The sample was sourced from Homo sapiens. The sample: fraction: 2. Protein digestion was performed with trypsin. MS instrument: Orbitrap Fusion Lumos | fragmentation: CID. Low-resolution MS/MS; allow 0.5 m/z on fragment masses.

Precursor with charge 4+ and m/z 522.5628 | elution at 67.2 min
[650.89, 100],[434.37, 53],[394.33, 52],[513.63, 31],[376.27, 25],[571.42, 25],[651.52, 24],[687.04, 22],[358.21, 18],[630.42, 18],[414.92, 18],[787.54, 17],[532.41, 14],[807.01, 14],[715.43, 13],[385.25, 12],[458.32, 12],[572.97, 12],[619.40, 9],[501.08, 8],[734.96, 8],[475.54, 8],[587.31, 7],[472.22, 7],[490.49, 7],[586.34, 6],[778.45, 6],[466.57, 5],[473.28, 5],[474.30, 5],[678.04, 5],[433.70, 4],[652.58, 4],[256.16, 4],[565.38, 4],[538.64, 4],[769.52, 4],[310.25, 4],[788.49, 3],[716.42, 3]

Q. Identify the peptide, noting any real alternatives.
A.
- [TMT6plex]-EDLQLDK[TMT6plex]PASGVK[TMT6plex] - 99%

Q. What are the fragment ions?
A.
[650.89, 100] b7 2+,[434.37, 53] ?,[394.33, 52] y6 2+,[513.63, 31] ?,[376.27, 25] y1,[571.42, 25] ?,[651.52, 24] ?,[687.04, 22] y9 2+,[358.21, 18] y1-H2O or b4 2+,[630.42, 18] y8 2+,[414.92, 18] ?,[787.54, 17] y6,[532.41, 14] y3,[807.01, 14] b11 2+,[715.43, 13] b4,[385.25, 12] y6-H2O 2+,[458.32, 12] y2-NH3 or y9 3+,[572.97, 12] y7 2+,[619.40, 9] y4,[501.08, 8] y10 3+,[734.96, 8] b9 2+,[475.54, 8] ?,[587.31, 7] b3,[472.22, 7] b6 2+,[490.49, 7] ?,[586.34, 6] ?,[778.45, 6] b10 2+,[466.57, 5] ?,[473.28, 5] ?,[474.30, 5] b2,[678.04, 5] y9-H2O 2+,[433.70, 4] ?,[652.58, 4] ?,[256.16, 4] ?,[565.38, 4] ?,[538.64, 4] ?,[769.52, 4] ?,[310.25, 4] y4 2+,[788.49, 3] y6 13C,[716.42, 3] b4 13C

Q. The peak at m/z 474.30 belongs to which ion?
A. m/z 474.30 is b2: the first 2 residues (ED), charge 1+.